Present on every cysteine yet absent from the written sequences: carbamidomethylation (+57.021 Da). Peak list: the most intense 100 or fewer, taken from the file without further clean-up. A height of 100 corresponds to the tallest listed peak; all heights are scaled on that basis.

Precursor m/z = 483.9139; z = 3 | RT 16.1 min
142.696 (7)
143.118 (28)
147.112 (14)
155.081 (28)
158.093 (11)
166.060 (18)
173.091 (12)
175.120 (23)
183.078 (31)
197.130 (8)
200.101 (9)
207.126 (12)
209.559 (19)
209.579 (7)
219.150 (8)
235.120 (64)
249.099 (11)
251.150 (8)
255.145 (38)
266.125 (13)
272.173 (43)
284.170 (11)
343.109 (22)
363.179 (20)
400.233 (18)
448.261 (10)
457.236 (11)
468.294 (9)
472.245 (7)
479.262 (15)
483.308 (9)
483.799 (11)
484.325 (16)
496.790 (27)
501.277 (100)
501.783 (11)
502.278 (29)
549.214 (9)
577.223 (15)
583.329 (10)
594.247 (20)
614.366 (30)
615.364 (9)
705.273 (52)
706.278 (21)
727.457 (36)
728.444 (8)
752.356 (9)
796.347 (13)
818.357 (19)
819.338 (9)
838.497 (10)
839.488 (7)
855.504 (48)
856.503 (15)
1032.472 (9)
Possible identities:
* EACPHQLLTQPR [99%]
Modifications: only the fixed ones | Formula: C61H100N20O19S | Precursor error: +0.3 ppm | Cleavages seen: 8 of 11 | From protein: Testis-expressed protein 101 (TEX101, Q9BY14) | Protein positions: 207-218
Annotation: y4 501.277, int PH 235.120, b6-H2O 705.273, y7 855.504, y2 272.173, y2-NH3 255.145, y6 727.457, b2-H2O 183.078, y5 614.366, y4 M+1 502.278, y8^2+ 496.790, y1 175.120, b3-H2O 343.109, b6-H2O M+1 706.278, int PHQ 363.179, b7-H2O 818.357, y3 400.233, y7 M+1 856.503, b5-H2O 577.223, int HQ 266.125, int PH-CO 207.126, a2 173.091, y1-NH3 158.093, y5 M+1 615.364

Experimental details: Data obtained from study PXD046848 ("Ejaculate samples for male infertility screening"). Sample species: Homo sapiens. Conditions of this sample: material: spermatozoa; clinical group: healthy normozoospermic fertile. Digested with trypsin. The spectra were recorded on Q Exactive HF.